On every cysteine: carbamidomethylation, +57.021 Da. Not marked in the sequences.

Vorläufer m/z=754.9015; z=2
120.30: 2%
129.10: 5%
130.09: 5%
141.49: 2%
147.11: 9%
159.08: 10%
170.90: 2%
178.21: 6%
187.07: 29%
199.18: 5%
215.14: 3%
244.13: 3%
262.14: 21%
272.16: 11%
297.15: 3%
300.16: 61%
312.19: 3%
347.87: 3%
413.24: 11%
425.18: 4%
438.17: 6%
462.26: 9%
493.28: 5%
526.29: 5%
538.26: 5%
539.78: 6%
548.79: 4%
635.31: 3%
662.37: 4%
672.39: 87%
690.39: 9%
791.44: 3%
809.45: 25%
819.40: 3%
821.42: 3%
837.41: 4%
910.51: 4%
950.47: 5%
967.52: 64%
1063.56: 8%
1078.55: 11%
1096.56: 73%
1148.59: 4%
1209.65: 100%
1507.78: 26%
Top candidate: DAILEGTHPITVDK [firm, 99%]
Calculated monoisotopic mass: 1507.7882 Da
Mass error: +0.1 ppm
Matched intensity: 85%
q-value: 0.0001
Source protein: Talin-1 isoform X1 (LOC113499982, A0A7E5W6Y1)
Species: Trichoplusia ni
Neutral mass: 1507.788 Da
Residues whose order the peaks leave open: D1-A2, G6-T7, P9-I10
Labelled peaks:
129.10	y1-H2O
130.09	y1-NH3
147.11	y1
159.08	a2
187.07	b2
215.14	int IT
244.13	y2-H2O
262.14	y2
272.16	a3
300.16	b3
312.19	int PIT
413.24	b4
425.18	int EGTH
462.26	y4
526.29	int PITVD
539.78	y10-H2O++
672.39	y6
791.44	y7-H2O
809.45	y7
819.40	b8-H2O
837.41	b8
967.52	y9
1078.55	y10-H2O
1096.56	y10
1148.59	b11
1209.65	y11

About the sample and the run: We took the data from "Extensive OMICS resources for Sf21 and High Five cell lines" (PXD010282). The study covers Spodoptera frugiperda and Trichoplusia ni. Sample details: strain: High Five; material: cells; extract: tryptic peptides, high pH reversed-phase prefractionated; method: MaxQuant Andromeda peak list, HCD FTMS. Proteolytic enzyme: trypsin. Fragment m/z values are singly charged equivalents where a charge could be assigned, and as recorded otherwise.